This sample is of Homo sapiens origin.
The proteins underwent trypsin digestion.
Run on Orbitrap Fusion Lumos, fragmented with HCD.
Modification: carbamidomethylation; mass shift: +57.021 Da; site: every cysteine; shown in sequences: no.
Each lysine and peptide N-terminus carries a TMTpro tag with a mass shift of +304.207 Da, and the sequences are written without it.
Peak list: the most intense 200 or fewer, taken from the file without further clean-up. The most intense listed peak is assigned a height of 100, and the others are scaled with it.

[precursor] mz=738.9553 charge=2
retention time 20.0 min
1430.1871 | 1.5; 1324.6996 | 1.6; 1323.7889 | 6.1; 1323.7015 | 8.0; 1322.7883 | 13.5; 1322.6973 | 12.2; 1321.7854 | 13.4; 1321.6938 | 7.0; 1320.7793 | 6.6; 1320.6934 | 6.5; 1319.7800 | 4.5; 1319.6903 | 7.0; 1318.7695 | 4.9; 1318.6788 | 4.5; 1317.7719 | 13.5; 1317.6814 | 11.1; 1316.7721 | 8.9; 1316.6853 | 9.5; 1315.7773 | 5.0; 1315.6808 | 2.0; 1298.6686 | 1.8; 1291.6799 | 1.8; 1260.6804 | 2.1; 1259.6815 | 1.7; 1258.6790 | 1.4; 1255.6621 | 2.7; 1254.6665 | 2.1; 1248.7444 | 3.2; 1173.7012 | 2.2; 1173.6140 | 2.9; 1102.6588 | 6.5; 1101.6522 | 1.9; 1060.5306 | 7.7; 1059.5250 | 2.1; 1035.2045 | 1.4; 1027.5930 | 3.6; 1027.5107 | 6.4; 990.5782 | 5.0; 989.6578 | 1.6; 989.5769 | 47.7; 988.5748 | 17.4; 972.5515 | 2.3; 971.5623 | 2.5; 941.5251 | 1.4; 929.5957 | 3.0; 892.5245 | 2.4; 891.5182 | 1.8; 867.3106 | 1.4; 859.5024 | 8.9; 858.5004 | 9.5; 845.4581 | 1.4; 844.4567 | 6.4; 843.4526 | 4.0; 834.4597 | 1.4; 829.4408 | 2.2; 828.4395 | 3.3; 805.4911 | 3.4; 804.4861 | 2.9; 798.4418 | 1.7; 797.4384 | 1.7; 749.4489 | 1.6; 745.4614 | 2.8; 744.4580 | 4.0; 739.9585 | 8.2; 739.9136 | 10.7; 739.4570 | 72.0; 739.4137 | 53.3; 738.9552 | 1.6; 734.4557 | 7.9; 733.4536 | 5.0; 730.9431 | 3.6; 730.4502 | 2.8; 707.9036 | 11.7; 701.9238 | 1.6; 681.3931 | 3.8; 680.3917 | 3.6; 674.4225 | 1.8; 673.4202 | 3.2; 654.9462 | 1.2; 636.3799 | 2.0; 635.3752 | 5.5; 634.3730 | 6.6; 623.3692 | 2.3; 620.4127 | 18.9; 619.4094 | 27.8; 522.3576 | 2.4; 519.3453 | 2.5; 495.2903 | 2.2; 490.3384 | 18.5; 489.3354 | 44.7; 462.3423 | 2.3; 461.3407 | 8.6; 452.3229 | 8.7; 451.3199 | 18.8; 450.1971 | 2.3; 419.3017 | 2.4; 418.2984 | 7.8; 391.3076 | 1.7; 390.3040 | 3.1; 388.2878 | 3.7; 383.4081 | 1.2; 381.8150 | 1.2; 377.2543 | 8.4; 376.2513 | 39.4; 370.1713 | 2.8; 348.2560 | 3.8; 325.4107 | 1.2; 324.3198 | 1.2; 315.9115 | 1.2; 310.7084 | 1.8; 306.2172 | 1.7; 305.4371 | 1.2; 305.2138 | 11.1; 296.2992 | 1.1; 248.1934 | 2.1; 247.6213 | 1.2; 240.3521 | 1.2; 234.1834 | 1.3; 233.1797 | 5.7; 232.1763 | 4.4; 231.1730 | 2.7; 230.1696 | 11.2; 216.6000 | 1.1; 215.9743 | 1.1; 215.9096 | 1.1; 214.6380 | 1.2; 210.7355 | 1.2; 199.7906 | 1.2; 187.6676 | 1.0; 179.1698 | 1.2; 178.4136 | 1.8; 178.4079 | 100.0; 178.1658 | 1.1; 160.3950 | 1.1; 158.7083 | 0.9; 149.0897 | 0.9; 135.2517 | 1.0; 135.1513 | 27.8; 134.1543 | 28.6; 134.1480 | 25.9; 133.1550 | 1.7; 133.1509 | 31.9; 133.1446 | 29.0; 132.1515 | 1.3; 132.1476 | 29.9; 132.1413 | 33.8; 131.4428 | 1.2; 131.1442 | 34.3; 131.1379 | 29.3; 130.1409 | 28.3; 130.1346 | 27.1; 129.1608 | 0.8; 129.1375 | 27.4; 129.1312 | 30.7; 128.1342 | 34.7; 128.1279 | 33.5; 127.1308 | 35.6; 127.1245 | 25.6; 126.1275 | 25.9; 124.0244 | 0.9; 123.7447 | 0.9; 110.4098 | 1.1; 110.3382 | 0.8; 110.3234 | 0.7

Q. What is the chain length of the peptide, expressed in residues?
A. Peptide length = 9 residues.

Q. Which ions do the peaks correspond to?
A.
126.1275,tag reporter
127.1245,tag reporter
127.1308,tag reporter
128.1279,tag reporter
128.1342,tag reporter
129.1312,tag reporter
129.1375,tag reporter
130.1346,tag reporter
130.1409,tag reporter
131.1379,tag reporter
131.1442,tag reporter
132.1413,tag reporter
132.1476,tag reporter
132.1515,tag reporter
133.1446,tag reporter
133.1509,tag reporter
133.1550,tag reporter
134.1480,tag reporter
134.1543,tag reporter
135.1513,tag reporter
305.2138,intact tag
306.2172,intact tag 13C
348.2560,a1
370.1713,internal PSAN
376.2513,b1
377.2543,b1 13C
451.3199,y1
452.3229,y1 13C
461.3407,a2
462.3423,a2 13C
489.3354,b2
490.3384,b2 13C
522.3576,y2
619.4094,y3
620.4127,y3 13C
673.4202,b4
674.4225,b4 13C
733.4536,y4
738.9552,prec^2
744.4580,b5
745.4614,b5 13C
804.4861,y5
858.5004,b6
859.5024,b6 13C
891.5182,y6
988.5748,y7
1101.6522,y8

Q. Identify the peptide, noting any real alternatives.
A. AIPSANPAK
Posterior probability: 99%

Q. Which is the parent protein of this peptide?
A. Programmed cell death 6-interacting protein (PDCD6IP, Q8WUM4), residues 533 to 541.

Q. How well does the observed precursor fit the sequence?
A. The theoretical m/z is 738.9551, which gives an error of +0.2 ppm.